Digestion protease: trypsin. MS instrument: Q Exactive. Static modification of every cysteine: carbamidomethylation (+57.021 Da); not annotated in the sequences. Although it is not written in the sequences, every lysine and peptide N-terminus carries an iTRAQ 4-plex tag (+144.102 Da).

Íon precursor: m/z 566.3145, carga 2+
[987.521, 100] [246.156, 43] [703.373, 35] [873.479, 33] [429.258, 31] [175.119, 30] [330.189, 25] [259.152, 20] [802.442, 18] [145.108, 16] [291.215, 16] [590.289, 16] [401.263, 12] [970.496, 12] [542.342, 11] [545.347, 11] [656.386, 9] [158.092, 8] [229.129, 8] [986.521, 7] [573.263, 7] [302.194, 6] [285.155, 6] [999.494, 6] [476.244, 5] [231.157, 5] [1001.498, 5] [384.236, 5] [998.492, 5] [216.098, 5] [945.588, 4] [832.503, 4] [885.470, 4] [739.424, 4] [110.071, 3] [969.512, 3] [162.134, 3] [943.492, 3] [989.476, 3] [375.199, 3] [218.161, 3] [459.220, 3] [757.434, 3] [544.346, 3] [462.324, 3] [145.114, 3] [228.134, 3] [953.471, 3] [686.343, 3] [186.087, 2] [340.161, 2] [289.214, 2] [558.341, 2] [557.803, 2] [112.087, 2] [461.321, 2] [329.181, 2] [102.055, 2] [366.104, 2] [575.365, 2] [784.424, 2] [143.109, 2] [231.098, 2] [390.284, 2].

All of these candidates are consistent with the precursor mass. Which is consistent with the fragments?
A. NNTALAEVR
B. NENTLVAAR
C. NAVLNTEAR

C
Per candidate, the matched b and y ions number 3 for A, 4 for B and 14 for C.

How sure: 99%
Explained peaks:
102.055,Imm-E
112.087,Imm-R-NH3
145.108,intact tag
158.092,y1-NH3
175.119,y1
216.098,internal NT
228.134,internal LN
229.129,y2-NH3
231.098,internal TE
231.157,a1
246.156,y2
259.152,b1
302.194,a2
329.181,internal LNT
330.189,b2
375.199,y3
401.263,a3
429.258,b3
459.220,y4-NH3
476.244,y4
542.342,b4
557.803,precursor-NH3 2+
573.263,y5-NH3
590.289,y5
656.386,b5
686.343,y6-NH3
703.373,y6
739.424,b6-H2O
757.434,b6
784.424,y7-H2O
802.442,y7
873.479,y8